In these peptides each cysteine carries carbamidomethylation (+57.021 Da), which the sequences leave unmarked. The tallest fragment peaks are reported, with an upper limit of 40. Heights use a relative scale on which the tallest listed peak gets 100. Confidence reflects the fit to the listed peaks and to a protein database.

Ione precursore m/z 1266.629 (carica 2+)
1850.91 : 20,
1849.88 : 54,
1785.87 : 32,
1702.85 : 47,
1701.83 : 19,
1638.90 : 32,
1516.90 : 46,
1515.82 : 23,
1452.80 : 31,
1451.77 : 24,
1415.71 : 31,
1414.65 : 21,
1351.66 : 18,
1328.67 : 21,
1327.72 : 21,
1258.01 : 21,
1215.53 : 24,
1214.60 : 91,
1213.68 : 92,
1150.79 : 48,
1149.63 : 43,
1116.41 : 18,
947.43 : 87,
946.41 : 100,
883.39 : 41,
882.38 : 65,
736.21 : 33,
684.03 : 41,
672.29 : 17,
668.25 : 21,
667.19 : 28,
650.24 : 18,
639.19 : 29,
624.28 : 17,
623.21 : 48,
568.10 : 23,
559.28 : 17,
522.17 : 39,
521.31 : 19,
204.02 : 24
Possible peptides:
1) YGSYNVFWTSNPGLPLLTEM[Oxidation]VK (99%)
Mods: oxidation on M20 | Calculated monoisotopic mass: 2531.2406 Da | Backbone bonds with an ion: 11 of 21 | Source protein: Mannosyl-oligosaccharide glucosidase (MOGS, Q13724) | Organism: Homo sapiens | Order taken from the database: Y1-V6, G13-L14, P15-L16, E19-K22
Ion assignments: 204.02: b2-NH3 | 522.17: y4 | 568.10: b5-NH3 | 623.21: y5 | 624.28: y5 13C | 667.19: b6-NH3 | 684.03: b6 | 736.21: y6 | 946.41: y8 | 1116.41: y10 | 1213.68: y11 | 1327.72: y12 | 1328.67: y12 13C | 1414.65: y13 | 1515.82: y14 | 1701.83: y15

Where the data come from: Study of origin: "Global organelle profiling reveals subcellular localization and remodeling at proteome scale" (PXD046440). Species listed for the study: Homo sapiens and Human coronavirus OC43. Sample conditions: strain: HEK293; material: cells. The sample was digested using trypsin. Acquisition: HCD on Orbitrap Fusion Lumos. Fragments were measured at unit resolution, so match them within 0.5 m/z.